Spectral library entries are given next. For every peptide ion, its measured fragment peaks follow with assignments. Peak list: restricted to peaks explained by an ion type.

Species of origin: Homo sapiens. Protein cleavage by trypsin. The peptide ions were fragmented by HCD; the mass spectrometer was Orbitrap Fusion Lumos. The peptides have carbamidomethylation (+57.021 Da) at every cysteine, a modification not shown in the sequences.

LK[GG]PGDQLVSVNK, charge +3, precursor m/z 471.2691
129.102 549 y1-H2O
130.086 126 y1-NH3
147.113 284 y1
243.143 160 y2-H2O
244.130 224 y2-NH3
261.156 619 y2
270.109 329 internal PGD
301.149 105 internal SVN
356.230 572 b2
360.224 200 y3
398.166 312 internal PGDQ
447.257 986 y4
528.787 111 y10(2+)
546.325 999 y5
625.326 111 b5
659.411 327 y6
736.361 145 b6-NH3
753.390 613 b6
866.466 194 b7
Estimated confidence: 99%

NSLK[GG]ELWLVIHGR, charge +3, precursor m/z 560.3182
159.091 382 imm W
174.087 127 a2
175.119 75 y1
185.103 98 y3(2+)
185.165 58 internal LV-CO
202.082 141 b2
213.161 48 internal LV
232.140 228 y2
241.646 148 y4(2+)
272.175 65 internal LW-CO
291.180 108 y5(2+)
297.158 57 b3-H2O
300.169 90 internal LW
315.166 88 b3
347.722 123 y6(2+)
352.172 52 y3-NH3
369.200 496 y3
372.188 48 internal K[GG]E
429.215 43 internal ELW
440.761 87 y7(2+)
482.285 884 y4
485.274 129 internal LK[GG]E
522.307 82 y12(3+)
542.293 44 internal ELWL
581.353 999 y5
590.820 37 b9-NH3(2+)
671.351 102 internal K[GG]ELW
682.896 131 y10(2+)
694.437 667 y6
739.435 99 y11(2+)
781.423 41 b6-H2O
782.409 38 b6-NH3
799.429 110 b6
880.515 292 y7
985.508 136 b7
993.600 123 y8
1081.571 61 b8-NH3
1098.594 91 b8
1122.638 150 y9
1197.660 62 b9
Estimated confidence: 99%